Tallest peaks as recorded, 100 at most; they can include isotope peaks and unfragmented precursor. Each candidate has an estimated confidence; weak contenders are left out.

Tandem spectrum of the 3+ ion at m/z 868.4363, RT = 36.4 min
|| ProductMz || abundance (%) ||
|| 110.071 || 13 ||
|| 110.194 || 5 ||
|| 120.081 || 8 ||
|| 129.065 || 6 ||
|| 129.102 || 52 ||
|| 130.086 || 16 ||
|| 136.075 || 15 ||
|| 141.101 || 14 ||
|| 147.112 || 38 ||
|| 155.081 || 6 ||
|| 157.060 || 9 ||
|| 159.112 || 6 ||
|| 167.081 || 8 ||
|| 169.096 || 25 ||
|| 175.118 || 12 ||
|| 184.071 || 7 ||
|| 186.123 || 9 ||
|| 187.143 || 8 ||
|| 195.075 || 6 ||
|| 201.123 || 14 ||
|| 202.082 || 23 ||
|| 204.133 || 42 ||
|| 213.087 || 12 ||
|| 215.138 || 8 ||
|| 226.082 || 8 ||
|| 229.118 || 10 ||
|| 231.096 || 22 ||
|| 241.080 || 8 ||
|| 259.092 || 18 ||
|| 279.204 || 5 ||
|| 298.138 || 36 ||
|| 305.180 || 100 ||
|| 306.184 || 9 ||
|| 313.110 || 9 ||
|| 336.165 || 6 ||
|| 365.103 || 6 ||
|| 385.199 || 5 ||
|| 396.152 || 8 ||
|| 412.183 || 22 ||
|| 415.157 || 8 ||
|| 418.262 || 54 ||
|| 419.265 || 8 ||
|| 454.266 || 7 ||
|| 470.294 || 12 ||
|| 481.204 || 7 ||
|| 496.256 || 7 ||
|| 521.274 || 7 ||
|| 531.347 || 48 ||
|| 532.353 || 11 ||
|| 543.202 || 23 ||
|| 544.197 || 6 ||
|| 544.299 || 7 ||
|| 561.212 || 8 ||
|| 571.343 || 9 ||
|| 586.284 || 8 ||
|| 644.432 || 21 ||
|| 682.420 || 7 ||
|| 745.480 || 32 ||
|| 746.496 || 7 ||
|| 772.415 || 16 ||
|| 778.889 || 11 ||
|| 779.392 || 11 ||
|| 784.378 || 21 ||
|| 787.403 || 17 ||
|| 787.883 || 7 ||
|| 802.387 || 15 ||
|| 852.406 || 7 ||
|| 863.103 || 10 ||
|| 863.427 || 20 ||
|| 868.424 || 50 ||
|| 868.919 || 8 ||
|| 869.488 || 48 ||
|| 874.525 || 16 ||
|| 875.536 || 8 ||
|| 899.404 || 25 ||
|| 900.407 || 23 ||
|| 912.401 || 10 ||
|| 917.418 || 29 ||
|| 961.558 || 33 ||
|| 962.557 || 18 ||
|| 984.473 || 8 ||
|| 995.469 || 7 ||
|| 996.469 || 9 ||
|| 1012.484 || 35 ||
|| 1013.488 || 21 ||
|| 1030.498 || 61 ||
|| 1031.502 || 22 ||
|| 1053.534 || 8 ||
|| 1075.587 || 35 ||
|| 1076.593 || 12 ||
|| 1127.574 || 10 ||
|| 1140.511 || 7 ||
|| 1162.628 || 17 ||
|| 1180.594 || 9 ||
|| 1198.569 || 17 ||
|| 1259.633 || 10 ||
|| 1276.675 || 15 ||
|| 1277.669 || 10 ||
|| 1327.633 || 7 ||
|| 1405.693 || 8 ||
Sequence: EESNTKIDLPAENSNSETIIITGK
Estimated confidence: 0.99
PTMs: none | Formula: C109H183N29O44 | Precursor mass error: -4.0 ppm | Explained intensity: 71% | Bond coverage: 18 of 23 | Source protein: Vigilin (HDLBP, Q00341) | Protein positions: 609-632 | Observed mass: 2602.287 Da | Order not shown by the fragments: S3-T5, K6-I7, P10-A11
Ion assignments:
- y1, 147.112
- y2, 204.133
- y3, 305.180
- y4, 418.262
- y5, 531.347
- y6, 644.432
- y7, 745.480
- y8, 874.525
- y9, 961.558
- y10, 1075.587
- y11, 1162.628
- y12, 1276.675
- y13, 1405.693
- y15++, 787.403
- b2, 259.092
- b5, 561.212
- b7, 802.387
- b8, 917.418
- b9, 1030.498
- b12, 1327.633
- y1-H2O, 129.102
- y1-NH3, 130.086
- y2-H2O, 186.123
- y4-NH3++, 201.123
- y12-NH3, 1259.633
- y15-NH3++, 778.889
- b2-H2O, 241.080
- b5-H2O, 543.202
- b7-H2O, 784.378
- b8-H2O, 899.404
- b9-H2O, 1012.484
- b11-H2O, 1180.594
- a2, 231.096
- internal-PA-CO, 141.101
- internal-PA, 169.096
- internal-SN-H2O, 184.071
- internal-TI-CO, 187.143
- internal-SN, 202.082
- internal-TI, 215.138
- internal-ID, 229.118
- internal-PAE, 298.138
- internal-PAEN, 412.183
- internal-KIDL, 470.294
- y3 13C, 306.184
- y4 13C, 419.265
- y5 13C, 532.353
- y15-NH3++ 13C, 779.392
- y8 13C, 875.536
- b8-H2O 13C, 900.407
- y9 13C, 962.557
- b9-H2O 13C, 1013.488
- b9 13C, 1031.502
- y10 13C, 1076.593
- y12 13C, 1277.669

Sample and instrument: Species of origin: Homo sapiens. Recorded for this sample: strain: A549; material: cell lysate immunoprecipitate; extract: anti-FLAG immunoprecipitation. Protein digestion was performed with trypsin. The fragmentation method was HCD, and the measurements were made on Orbitrap Exploris 480.